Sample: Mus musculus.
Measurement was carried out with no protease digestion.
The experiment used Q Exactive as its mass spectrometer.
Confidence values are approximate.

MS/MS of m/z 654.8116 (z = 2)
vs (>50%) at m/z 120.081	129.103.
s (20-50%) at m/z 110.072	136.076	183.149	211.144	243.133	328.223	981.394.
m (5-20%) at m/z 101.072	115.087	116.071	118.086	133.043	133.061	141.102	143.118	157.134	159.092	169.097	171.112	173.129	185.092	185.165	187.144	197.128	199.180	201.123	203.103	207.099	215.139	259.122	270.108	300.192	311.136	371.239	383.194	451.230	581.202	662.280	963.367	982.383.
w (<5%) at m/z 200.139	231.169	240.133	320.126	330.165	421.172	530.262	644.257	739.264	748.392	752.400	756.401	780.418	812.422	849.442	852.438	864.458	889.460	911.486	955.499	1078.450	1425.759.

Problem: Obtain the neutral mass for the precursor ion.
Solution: 1307.609 Da, obtained as 2 × (m/z − 1.00728).

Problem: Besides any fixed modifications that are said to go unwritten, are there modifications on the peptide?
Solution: Yes. Modification list: carbamidomethylation on C5.

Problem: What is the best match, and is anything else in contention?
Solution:
- IESAC[Carbamidomethyl]TFGDPIV	0.99

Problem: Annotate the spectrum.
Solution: 120.081 = F immonium; 243.133 = b2; 981.394 = b9; 328.223 = y3; 215.139 = a2; 118.086 = y1; 133.043 = C(cam) immonium; 383.194 = b4-H2O; 662.280 = b6; 270.108 = GDP internal; 748.392 = y7; 1078.450 = b10; 421.172 = TFGD internal; 320.126 = FGD internal; 231.169 = y2; 330.165 = b3

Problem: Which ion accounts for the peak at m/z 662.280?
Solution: m/z 662.280 is assigned as b6, that is, the first 6 residues (IESACT), charge 1+.